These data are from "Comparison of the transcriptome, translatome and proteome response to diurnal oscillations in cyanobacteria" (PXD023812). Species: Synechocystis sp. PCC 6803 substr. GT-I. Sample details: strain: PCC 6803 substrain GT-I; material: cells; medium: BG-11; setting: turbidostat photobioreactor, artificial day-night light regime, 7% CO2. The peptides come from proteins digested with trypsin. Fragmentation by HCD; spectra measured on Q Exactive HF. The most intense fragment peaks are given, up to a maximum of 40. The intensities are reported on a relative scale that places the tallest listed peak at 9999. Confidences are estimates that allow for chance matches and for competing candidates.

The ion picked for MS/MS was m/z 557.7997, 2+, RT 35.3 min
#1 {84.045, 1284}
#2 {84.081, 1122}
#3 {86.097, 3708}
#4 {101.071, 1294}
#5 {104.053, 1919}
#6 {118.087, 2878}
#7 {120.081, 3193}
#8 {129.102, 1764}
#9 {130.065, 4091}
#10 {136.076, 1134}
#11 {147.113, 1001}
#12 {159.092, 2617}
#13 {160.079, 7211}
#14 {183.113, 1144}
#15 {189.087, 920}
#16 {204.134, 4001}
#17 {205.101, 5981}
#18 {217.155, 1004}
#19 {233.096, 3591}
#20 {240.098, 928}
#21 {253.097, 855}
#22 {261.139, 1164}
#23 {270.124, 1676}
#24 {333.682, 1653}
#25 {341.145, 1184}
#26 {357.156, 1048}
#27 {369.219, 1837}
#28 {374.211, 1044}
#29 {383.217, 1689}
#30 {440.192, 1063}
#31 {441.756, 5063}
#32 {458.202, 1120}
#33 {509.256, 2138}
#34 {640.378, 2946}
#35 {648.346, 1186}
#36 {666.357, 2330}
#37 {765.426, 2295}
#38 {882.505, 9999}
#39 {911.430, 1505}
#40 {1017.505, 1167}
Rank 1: MTPERVPSVV
Confidence: very weak, 30%
Lower-ranked matches: another sequence or form, moderate, 70%
Precursor neutral mass: 1113.585 Da
Fragment assignments: 84.045 E-H2O immonium, 104.053 M immonium, 118.087 y1, 205.101 a2, 217.155 y2, 233.096 b2, 441.756 y8++, 666.357 PERVPS internal, 882.505 y8